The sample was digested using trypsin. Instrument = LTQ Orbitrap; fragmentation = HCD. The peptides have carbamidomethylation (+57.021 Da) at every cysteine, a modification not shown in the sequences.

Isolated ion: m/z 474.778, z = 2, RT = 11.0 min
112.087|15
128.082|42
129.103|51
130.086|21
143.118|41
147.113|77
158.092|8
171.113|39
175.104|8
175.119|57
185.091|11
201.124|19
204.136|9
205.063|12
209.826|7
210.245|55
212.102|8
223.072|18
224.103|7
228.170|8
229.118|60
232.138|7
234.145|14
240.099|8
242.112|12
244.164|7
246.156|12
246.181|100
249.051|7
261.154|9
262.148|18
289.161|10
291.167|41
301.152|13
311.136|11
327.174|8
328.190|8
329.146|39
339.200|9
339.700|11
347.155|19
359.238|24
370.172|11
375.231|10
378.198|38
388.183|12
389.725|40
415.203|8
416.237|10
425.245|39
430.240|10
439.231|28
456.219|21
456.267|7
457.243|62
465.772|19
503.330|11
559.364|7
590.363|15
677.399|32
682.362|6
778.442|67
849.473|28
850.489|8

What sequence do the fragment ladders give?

The precursor ion (m/z 474.778, charge 2+) has a neutral mass of 947.541 Da.

Reading the y ions from the C-terminus, with water plus a proton (19.018) as the start:
y1 175.119: +156.101 = R
y3 375.231: +200.112 = a gap (could be L/I + S, or T + V, in either order)
y4 503.330: +128.099 = K
y5 590.363: +87.033 = S
y6 677.399: +87.036 = S
y7 778.442: +101.043 = T
y8 849.473: +71.031 = A
Gap from the last y ion to MH+: 99.08 = V

Sequence with mass gaps: VATSSK[200.112]R.

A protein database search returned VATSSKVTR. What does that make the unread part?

200.112 Da is VT, whose residues add up to 200.116.
Total: 947.540 Da calculated, 947.541 Da from the precursor.

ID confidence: near certain, 99%
Ions assigned: 778.44 -> y7; 175.12 -> y1; 143.12 -> a2; 389.73 -> y7 2+; 171.11 -> b2; 425.25 -> y8 2+; 677.40 -> y6; 849.47 -> y8; 347.16 -> int. ATSS; 465.77 -> parent-H2O 2+; 590.36 -> y5; 112.09 -> Imm-R-NH3; 503.33 -> y4; 375.23 -> y3; 416.24 -> y8-H2O 2+; 339.20 -> y6 2+; 328.19 -> b7-H2O 2+; 158.09 -> y1-NH3; 244.16 -> a3